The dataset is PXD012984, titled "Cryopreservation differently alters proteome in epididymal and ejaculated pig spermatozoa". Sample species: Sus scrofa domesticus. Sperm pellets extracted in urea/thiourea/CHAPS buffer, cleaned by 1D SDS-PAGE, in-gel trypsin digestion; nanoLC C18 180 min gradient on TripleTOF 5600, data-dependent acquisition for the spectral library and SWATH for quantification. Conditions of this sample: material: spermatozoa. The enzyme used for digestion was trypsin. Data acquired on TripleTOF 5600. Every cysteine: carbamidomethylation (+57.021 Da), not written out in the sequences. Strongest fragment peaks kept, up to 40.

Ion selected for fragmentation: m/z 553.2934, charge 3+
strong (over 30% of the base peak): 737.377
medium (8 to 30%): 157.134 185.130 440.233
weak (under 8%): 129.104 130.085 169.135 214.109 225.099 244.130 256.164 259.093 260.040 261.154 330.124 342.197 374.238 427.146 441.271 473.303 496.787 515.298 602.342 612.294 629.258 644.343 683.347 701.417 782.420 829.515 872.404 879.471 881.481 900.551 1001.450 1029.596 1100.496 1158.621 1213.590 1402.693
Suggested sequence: AIADEEEAKVEVINK, 99%
PTMs: none
Monoisotopic mass: 1656.8570 Da
Precursor error: +0.8 ppm
Explained intensity: 73%
Observed mass: 1656.858 Da
Stretches of unproven order: A1-I2, N14-K15
What each peak is: y1-NH3 130.085, a2 157.134, b2 185.130, y2-NH3 244.130, b3 256.164, int. EE 259.093, y2 261.154, y3 374.238, int. VEVI 441.271, y4 473.303, y9^2 515.298, y5 602.342, y11^2 644.343, y6 701.417, y13^2 737.377, y7 829.515, y8 900.551, y9 1029.596, y10 1158.621, y12 1402.693